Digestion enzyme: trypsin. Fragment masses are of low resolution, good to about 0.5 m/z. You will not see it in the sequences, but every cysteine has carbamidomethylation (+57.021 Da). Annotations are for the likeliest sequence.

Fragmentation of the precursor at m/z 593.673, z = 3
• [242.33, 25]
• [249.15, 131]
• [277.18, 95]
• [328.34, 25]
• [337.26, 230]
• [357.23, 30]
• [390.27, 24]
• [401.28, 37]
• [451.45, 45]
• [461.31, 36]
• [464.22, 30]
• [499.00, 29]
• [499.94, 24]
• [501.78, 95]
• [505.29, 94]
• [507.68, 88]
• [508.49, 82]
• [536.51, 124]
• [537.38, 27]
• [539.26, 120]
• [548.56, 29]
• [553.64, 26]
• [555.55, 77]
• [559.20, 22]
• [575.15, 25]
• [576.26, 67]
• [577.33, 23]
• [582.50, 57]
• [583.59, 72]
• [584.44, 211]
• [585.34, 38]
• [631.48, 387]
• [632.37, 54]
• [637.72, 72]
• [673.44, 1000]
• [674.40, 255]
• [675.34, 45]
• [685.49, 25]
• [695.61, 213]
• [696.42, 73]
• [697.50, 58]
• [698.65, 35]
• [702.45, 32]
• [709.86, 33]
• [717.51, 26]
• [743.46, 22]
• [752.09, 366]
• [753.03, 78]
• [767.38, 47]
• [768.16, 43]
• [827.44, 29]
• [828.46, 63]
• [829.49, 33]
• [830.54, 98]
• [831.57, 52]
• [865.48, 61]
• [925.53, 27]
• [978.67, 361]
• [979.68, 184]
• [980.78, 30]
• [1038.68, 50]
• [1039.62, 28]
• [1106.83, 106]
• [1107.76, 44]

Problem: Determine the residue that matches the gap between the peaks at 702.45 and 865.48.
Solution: Taking the difference yields 163.03, in agreement with tyrosine (Y), residue mass 163.06.

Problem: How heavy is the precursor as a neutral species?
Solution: Take the m/z, subtract 1.00728, multiply what remains by 3, and you get 1777.997 Da.

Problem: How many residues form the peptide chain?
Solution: 16 residues.

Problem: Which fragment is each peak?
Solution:
y5: 505.29
y6 +A: 576.26
y7 +P: 673.44
y7++: 337.26
y10++ +YLK: 539.26
y12++ +PS: 631.48
y13++ +K: 695.61
y14++ +I: 752.09
y14+++: 501.78
b2 +YL: 277.18
b3 +I: 390.27
b6 +KPS: 702.45
b7 +Y: 865.48
b8 +L: 978.67
b9 +K: 1106.83
b6-NH3: 685.49
a2: 249.15
y6 iso1: 577.33
y7 iso1: 674.40
b8 iso1: 979.68
b9 iso1: 1107.76

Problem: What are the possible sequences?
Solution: {"YLIKPSYLKPASTAAR": "firm"}

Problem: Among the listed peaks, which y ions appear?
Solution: y5, y6, y7, y10, y12, y13 and y14.

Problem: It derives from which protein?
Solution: Uncharacterized protein (CHLRE_08g368800v5, A0A2K3DH42), residues 151 to 166.